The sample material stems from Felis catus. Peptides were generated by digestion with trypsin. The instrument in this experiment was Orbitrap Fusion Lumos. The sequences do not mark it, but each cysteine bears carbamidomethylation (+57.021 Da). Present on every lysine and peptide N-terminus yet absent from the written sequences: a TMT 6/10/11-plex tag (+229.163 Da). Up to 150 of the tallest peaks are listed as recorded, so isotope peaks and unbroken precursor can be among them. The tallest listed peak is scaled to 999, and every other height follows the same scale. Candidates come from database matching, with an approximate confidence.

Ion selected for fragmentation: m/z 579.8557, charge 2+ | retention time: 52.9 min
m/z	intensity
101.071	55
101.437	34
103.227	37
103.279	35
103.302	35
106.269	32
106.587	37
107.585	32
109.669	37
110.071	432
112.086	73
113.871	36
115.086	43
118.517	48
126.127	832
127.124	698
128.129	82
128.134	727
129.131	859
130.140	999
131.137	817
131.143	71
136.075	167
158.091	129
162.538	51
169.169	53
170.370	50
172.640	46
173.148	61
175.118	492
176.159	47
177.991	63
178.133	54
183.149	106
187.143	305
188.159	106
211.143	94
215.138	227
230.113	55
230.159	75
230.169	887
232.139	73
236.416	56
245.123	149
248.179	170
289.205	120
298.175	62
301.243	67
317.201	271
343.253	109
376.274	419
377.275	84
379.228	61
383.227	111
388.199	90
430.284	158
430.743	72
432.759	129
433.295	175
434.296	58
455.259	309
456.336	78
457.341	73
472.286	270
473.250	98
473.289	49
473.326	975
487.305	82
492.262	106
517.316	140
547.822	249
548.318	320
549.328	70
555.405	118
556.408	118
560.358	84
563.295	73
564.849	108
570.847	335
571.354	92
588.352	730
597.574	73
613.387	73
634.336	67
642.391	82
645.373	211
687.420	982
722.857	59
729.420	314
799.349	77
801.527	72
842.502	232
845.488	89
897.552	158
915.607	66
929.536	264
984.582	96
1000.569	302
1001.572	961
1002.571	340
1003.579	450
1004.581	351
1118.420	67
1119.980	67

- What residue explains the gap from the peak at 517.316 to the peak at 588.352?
  The gap comes to 71.036. The residue that fits is alanine (A), residue mass 71.037.

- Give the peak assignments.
  112.086 imm(R-NH3), 126.127 reporter, 127.124 reporter, 128.129 reporter, 128.134 reporter, 129.131 reporter, 130.140 reporter, 131.137 reporter, 131.143 reporter, 158.091 y1-NH3, 175.118 y1, 230.169 cleaved tag, 245.123 y2-NH3, 289.205 a1, 298.175 PIS internal, 317.201 b1, 430.284 b2, 455.259 y4-NH3, 472.286 y4, 473.289 y4 M+1, 517.316 b3, 560.358 a4, 570.847 p-H2O^2, 588.352 b4, 642.391 y6, 687.420 b5, 729.420 y7, 842.502 y8, 897.552 b7, 984.582 b8

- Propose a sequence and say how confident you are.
  SISAVPISR
Estimated probability: 99%
Alternatives: none

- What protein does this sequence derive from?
  Probable arginine--tRNA ligase, mitochondrial (RARS2, A0ABI7XDE8), residues 27 to 35.

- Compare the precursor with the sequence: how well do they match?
  Theory gives m/z 579.8558; the error is then -0.2 ppm.

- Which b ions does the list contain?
  b1, b2, b3, b4, b5, b7 and b8.